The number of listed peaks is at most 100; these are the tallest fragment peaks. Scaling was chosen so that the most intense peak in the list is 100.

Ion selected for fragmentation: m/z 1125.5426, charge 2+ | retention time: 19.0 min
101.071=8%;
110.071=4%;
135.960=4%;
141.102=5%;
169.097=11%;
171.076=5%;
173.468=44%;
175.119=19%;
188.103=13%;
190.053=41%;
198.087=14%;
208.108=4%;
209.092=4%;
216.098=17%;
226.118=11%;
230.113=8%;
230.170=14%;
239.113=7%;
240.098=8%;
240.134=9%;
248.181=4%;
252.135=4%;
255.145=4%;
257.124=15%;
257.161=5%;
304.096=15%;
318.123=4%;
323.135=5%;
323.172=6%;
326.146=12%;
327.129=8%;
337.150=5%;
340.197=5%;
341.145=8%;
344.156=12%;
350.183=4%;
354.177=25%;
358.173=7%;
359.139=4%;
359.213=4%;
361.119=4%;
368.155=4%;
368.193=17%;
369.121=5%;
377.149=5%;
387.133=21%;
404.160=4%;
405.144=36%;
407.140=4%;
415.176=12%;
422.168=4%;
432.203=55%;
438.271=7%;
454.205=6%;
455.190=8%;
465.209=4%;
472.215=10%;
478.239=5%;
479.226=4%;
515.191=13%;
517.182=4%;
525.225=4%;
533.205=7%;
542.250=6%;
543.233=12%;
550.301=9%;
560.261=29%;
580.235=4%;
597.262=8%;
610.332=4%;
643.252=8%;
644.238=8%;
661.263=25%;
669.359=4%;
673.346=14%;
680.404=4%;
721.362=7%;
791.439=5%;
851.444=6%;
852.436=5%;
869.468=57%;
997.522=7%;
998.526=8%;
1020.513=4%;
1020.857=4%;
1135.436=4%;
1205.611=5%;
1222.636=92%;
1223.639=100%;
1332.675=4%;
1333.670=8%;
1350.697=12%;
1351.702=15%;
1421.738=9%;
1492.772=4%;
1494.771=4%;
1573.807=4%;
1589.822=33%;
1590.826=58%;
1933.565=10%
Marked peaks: 175.119 is y1, 432.203 is y3, 560.261 is y4, 673.346 is y5, 869.468 is y7, 997.522 is y8, 1222.636 is y10, 1350.697 is y11, 1421.738 is y12, 1492.772 is y13, 1589.822 is y14, 190.053 is b1, 304.096 is b2, 405.144 is b3, 533.205 is b4, 661.263 is b5, 318.123 is y2-NH3, 415.176 is y3-NH3, 542.250 is y4-H2O, 543.233 is y4-NH3, 852.436 is y7-NH3, 1205.611 is y10-NH3, 1333.670 is y11-NH3, 240.098 is b2-CH4SO, 341.145 is b3-CH4SO, 387.133 is b3-H2O, 515.191 is b4-H2O, 597.262 is b5-CH4SO, 643.252 is b5-H2O, 644.238 is b5-NH3, 377.149 is a3, 141.102 is PA-CO internal, 169.097 is PA internal, 188.103 is NT-CO internal, 198.087 is NT-H2O internal, 216.098 is NT internal, 226.118 is QP internal, 230.113 is TQ internal, 240.134 is PAA internal, 257.124 is QQ internal, 326.146 is NTQ-H2O internal, 344.156 is NTQ internal, 354.177 is QQP internal, 358.173 is TQQ internal, 368.193 is QPAA internal, 438.271 is QPVI internal, 472.215 is NTQQ internal, 550.301 is PQQPV internal, 101.071 is imm(Q), 998.526 is y8 isotope, 1223.639 is y10 isotope, 1351.702 is y11 isotope, 1590.826 is y14 isotope
Peptide matches:
1. [+42.0106]-M[+15.9949]NTQQPAAQPQQPVIQPC[+57.0215]R: 0.99
Modifications: acetylation on the N-terminus, oxidation on M1 and carbamidomethylation on C18
Elemental formula: C93H152N30O31S2
Calculated monoisotopic mass: 2249.0681 Da
Matched intensity: 78%
Bonds covered: 15 of 18
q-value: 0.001
Measured neutral mass: 2249.071 Da

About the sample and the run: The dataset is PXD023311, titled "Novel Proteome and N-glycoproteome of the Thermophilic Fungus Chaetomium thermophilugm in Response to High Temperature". The sample was sourced from Thermochaetoides thermophila. The sample: strain: CGMCC 3.17990; material: mycelium; medium: CCM medium; time: 3 days growth; temperature: 30, 50 and 55 °C mixed in one TMT set; fraction: 4. The digest was prepared with trypsin. Setup: Q Exactive Plus, HCD.